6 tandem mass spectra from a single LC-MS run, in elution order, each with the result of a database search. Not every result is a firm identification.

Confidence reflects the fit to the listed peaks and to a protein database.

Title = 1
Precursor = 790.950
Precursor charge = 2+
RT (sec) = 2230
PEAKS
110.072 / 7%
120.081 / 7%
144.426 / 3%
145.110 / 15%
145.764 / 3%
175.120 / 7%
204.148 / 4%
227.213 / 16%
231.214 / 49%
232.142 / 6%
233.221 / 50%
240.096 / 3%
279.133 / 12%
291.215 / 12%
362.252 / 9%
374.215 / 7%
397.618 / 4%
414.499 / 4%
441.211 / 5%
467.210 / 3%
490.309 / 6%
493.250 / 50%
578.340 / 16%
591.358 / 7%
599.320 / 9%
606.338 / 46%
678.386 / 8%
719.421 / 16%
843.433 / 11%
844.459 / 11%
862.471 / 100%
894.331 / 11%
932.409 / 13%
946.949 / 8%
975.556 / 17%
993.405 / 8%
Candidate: [+144.1021]-SFNIIPSSTGAAK[+144.1021]
Estimated probability: 99%
Marked peaks: {"y8": 862.471, "b3": 493.250, "b4": 606.338, "y9": 975.556, "b5": 719.421, "a4": 578.340, "intact tag": 145.110, "y1": 291.215, "y8-18": 844.459, "y2": 362.252, "y6": 678.386, "Imm-F": 120.081, "y5": 591.358, "y7-18^2": 374.215, "y4": 490.309, "b1": 232.142, "a1": 204.148}

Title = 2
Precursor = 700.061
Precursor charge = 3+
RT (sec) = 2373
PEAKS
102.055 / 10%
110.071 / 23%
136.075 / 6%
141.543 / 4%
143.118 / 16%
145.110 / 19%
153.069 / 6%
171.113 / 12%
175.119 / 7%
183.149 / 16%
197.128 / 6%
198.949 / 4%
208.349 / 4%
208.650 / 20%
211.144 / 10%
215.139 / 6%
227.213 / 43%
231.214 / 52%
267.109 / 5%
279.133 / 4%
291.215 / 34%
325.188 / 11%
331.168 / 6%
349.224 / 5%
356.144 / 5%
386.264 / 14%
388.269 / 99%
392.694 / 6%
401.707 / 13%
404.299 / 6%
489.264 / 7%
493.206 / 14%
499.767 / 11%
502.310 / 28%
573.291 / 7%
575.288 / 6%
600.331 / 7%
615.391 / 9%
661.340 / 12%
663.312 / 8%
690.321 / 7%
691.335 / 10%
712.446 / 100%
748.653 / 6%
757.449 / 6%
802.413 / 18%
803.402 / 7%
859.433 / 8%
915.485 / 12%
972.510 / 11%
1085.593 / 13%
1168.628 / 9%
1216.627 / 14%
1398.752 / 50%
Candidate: VAPEEHPVLLTEAPLNPK[+144.1021]
Estimated probability: 99%
Marked peaks: {"y5": 712.446, "y2": 388.269, "y1": 291.215, "y3": 502.310, "Imm-H": 110.071, "intact tag": 145.110, "internal PL-28": 183.149, "a2": 143.118, "internal PEEH": 493.206, "b10": 1085.593, "b2": 171.113, "internal PLN": 325.188, "b9": 972.510, "Imm-E": 102.055, "internal PL": 211.144, "b11-18": 1168.628, "y4": 615.391, "b8": 859.433, "b6": 663.312, "internal PV": 197.128, "internal LT": 215.139, "internal PEE": 356.144, "internal EH": 267.109}

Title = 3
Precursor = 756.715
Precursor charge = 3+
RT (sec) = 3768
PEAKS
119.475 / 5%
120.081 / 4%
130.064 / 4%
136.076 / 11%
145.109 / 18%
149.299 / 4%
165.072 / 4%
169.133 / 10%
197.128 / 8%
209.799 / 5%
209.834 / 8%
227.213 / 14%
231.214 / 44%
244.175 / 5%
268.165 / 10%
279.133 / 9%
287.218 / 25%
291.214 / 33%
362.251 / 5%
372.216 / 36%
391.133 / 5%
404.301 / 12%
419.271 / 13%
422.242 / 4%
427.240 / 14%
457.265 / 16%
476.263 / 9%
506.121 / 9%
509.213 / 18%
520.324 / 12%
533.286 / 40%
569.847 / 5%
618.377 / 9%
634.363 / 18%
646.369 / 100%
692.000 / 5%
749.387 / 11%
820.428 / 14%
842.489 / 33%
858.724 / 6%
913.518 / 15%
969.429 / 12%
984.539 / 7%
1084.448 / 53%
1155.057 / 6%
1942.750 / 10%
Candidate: [+144.1021]-MSLGLPVAATVN[+0.9840]C[+45.9877]ADNTGAK[+144.1021]
Estimated probability: 90%
Marked peaks: {"b5": 646.369, "y9": 1084.448, "b4": 533.286, "b7": 842.489, "y1": 291.214, "intact tag": 145.109, "y5": 634.363, "b8": 913.518, "y7": 820.428, "y3": 419.271, "y4": 520.324, "y8": 969.429, "y6": 749.387, "internal PV-28": 169.133, "internal GLP": 268.165, "b3": 476.263, "a5": 618.377, "internal PV": 197.128, "y2": 362.251}

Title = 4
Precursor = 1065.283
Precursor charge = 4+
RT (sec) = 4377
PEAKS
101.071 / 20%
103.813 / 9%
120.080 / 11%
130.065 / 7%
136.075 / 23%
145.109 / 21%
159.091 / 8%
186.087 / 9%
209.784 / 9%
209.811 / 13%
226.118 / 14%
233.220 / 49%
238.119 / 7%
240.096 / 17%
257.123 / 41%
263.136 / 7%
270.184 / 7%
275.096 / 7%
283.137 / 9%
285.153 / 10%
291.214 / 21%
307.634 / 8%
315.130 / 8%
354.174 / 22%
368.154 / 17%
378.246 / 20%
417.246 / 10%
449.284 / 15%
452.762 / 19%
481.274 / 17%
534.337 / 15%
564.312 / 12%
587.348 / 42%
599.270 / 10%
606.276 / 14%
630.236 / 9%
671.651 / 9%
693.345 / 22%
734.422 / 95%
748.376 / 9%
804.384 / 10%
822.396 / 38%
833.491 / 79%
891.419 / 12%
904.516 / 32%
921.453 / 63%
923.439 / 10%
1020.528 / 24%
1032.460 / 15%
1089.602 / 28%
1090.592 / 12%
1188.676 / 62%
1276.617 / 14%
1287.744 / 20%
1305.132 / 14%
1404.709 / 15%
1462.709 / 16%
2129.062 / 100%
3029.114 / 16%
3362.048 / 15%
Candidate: [+144.1021]-IVTEFVAGQVVGQYSVADQAMMQQQQQQVVEEDASK[+144.1021] picked at isotope +1
Estimated probability: 90%
Marked peaks: {"p^2": 2129.062, "b5": 734.422, "b6": 833.491, "y7": 921.453, "b10": 1188.676, "b4": 587.348, "internal QQ": 257.123, "y6": 822.396, "b7": 904.516, "b9": 1089.602, "y8": 1020.528, "Imm-Y": 136.075, "y5": 693.345, "y1": 291.214, "intact tag": 145.109, "b11": 1287.744, "y2": 378.246, "Imm-Q": 101.071, "y11": 1404.709, "y3": 449.284, "y4": 564.312, "Imm-F": 120.080, "y6-18": 804.384, "internal GQ": 186.087, "internal ADQ": 315.130}

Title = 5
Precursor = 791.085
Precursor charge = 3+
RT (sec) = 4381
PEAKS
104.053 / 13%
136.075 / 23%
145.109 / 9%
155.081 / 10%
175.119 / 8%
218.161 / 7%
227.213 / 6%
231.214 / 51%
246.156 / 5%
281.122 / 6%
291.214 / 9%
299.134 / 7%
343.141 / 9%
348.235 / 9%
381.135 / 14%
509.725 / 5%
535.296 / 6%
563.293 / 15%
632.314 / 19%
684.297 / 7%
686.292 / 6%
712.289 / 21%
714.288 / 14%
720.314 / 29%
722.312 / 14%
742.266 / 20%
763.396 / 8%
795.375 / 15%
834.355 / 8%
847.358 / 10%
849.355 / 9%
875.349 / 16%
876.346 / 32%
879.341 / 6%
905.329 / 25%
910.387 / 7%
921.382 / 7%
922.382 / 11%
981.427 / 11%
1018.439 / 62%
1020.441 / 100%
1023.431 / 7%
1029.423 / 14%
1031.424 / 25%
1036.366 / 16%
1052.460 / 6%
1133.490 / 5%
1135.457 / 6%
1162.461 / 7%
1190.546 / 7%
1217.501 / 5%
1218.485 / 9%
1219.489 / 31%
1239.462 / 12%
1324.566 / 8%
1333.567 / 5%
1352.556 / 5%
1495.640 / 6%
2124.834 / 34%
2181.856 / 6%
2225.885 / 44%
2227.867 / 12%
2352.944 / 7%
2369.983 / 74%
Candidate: no reliable match

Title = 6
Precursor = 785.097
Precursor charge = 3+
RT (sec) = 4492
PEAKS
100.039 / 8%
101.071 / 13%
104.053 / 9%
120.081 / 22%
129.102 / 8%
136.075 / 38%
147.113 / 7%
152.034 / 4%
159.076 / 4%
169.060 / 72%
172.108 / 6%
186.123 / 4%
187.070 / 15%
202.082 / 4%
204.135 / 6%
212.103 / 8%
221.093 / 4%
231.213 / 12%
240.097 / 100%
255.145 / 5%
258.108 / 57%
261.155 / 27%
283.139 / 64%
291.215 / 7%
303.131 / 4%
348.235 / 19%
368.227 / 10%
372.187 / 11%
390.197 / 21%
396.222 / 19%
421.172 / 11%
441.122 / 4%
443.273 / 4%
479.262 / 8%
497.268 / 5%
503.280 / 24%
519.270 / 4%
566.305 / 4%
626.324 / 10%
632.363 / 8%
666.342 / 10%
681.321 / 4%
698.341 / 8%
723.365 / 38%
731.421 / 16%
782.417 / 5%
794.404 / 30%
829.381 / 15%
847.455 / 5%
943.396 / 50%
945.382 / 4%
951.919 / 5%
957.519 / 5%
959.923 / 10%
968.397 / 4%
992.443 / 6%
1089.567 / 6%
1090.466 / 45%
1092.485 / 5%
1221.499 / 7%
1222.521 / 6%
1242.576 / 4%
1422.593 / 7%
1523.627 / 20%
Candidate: [+144.1021]-NM[+15.9949]IIVPEMIGSLIGVYN[+0.9840]GK[+144.1021]
Estimated probability: 55%
Also possible: other, 45%
Marked peaks: {"Imm-Y": 136.075, "y2": 348.235, "b5": 731.421, "y4": 626.324, "Imm-M": 104.053, "b4": 632.363, "y1": 291.215, "b7": 957.519, "y6": 782.417, "b3": 519.270}

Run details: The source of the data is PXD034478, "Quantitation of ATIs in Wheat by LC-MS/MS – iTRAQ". Species listed for the study: Triticum aestivum and Triticum turgidum subsp. durum. Amylase/trypsin inhibitors (ATIs) were silenced in common wheat (Bobwhite, by RNAi) and durum wheat (Svevo, by CRISPR-Cas9 editing), and controls and silenced lines were compared by several LC-MS/MS quantitation approaches. In this iTRAQ dataset each durum or common wheat repetition combined the control cultivar (two channels) and one silenced line (two channels) in a 4-plex, fractionated into 12 high-pH fractions. Sample details: material: wholemeal flour (grain); extract: total extractable protein (50% 1-propanol, Tris-HCl, DTT), tryptic peptides; itraq mix: control cultivar (114, 116) and ATI-silenced line (115, 117). Proteins were subjected to digestion with trypsin. MS instrument: Q Exactive HF.